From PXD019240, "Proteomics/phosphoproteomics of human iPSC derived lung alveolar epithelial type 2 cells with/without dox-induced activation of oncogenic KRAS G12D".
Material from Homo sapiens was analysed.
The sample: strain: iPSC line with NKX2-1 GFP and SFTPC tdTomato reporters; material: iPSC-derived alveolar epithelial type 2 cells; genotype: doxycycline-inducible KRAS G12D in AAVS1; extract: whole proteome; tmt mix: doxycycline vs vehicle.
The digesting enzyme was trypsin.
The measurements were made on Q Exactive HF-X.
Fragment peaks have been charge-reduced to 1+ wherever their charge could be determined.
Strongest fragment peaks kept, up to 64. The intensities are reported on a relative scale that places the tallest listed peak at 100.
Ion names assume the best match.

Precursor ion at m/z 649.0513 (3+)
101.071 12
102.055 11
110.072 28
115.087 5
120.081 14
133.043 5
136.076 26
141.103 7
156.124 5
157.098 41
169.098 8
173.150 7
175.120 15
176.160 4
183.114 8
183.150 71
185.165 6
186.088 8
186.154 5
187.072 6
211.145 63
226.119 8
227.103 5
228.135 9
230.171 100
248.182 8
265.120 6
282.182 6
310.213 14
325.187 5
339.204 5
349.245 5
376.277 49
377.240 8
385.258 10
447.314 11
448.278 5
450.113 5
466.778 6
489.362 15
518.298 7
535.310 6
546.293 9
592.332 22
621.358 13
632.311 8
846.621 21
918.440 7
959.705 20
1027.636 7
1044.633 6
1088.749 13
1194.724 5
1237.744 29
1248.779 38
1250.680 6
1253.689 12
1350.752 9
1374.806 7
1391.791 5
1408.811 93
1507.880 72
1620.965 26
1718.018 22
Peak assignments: 230.17 = cleaved tag; 1408.81 = y7; 1507.88 = y8; 376.28 = y1; 157.10 = b2; 1248.78 = y6; 1620.97 = y9; 1718.02 = y10; 846.62 = y3; 959.71 = y4; 489.36 = y2; 310.21 = PLV internal; 1088.75 = y5; 102.06 = imm(E); 228.14 = b3; 226.12 = GAP internal; 282.18 = APL internal; 133.04 = imm(C(cam)); 325.19 = b4; 450.11 = C[Carbamidomethyl]C[Carbamidomethyl]E internal; 1391.79 = y7-NH3; 339.20 = GAPL internal
Candidates, best first: {"VGAPLVC[Carbamidomethyl]C[Carbamidomethyl]EIK[TMT6plex]LK[TMT6plex]": "99%"}
Formula: C81[13C]8H155N19[15N]2O22S2; Calculated mass: 1944.1306 Da; Error: +0.8 ppm; From protein: Fatty acid CoA ligase Acsl3 (ACSL3, O95573); Protein positions: 497-509; Protein's organism: Homo sapiens; Observed mass: 1944.132 Da; Stretches of unproven order: V1-G2